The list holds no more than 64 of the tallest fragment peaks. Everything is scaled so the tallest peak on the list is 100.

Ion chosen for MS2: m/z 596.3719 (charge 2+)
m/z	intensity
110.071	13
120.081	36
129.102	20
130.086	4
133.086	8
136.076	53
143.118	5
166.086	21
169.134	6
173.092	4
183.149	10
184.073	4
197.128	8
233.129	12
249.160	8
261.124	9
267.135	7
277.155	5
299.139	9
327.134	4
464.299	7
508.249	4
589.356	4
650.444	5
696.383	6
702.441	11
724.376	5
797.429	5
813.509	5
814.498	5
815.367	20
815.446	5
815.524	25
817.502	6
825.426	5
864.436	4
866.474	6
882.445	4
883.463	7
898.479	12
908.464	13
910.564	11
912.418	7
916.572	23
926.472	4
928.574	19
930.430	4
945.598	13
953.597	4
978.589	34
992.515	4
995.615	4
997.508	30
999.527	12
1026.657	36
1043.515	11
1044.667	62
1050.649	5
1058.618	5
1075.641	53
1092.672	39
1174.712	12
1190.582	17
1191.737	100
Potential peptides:
1) VPYLLRRKF (confidence 90%)
Error: +0.4 ppm | Intensity explained: 47% | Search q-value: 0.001 | From protein: Melanophilin (MLPH, Q9BV36) | Organism: Homo sapiens | Order not fixed by the main ion series: Y3-K8
Peak identities: y_1 +F (166.086), y_7 (995.615), y_8 +P (1092.672), b_2 +VP (197.128), b_8 (1026.657), y_2-NH3 (277.155), y_4-NH3 (589.356), y_5-NH3 (702.441), y_6-NH3 (815.524), y_7-NH3 (978.589), y_8-NH3 (1075.641), a_2 (169.134), precursor (1191.737), immonium F (120.081), immonium Y (136.076)
Further peaks fit a co-eluting peptide: YYIRGATTTF (2+), giving y_2 (267.135), b_2 (327.134), b_6 (724.376), b_7 (825.426), y_8 (866.474), b_8 (926.472)

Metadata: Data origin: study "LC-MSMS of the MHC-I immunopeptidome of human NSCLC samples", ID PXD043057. Derived from Homo sapiens. Sample details: material: lung tumor tissue; clinical group: non-small cell lung carcinoma; extract: MHC class I immunoprecipitation (W6/32), eluted peptides. The peptides were measured without protease digestion. Instrument = orbitrap.